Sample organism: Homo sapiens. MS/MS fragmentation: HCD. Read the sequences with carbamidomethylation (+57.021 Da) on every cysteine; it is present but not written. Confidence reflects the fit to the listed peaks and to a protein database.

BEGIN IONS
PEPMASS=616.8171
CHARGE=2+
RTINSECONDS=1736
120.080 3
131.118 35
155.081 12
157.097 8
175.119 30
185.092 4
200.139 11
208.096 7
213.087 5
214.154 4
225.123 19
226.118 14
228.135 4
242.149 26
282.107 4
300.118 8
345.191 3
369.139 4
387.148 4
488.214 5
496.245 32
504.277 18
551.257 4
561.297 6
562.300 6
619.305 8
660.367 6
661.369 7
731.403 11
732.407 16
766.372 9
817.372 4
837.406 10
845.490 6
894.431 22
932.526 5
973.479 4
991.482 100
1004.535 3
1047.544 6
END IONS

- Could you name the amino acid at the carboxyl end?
  Arginine [R].

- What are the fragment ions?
  175.119 [y1 +R]; 504.277 [y4 +TLD]; 619.305 [y5 +D]; 766.372 [y6 +F]; 837.406 [y7 +A]; 894.431 [y8 +G]; 991.482 [y9 +P]; 496.245 [y9^2+]; 242.149 [b2 +IQ]; 973.479 [y9-H2O]; 225.123 [b2-NH3]; 214.154 [a2]; 155.081 [int. PG]; 226.118 [int. QP]; 488.214 [int. PGAFD]; 120.080 [imm(F)]

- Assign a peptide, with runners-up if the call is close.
    IQPGAFDTLDR - almost certain

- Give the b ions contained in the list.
  b2.

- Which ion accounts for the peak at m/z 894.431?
  Ion y8 is the peak at m/z 894.431: the last 8 residues (GAFDTLDR), charge 1+.

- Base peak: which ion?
  The ion y9 gives the peak at m/z 991.482; it corresponds to the last 9 residues (PGAFDTLDR), charge 1+.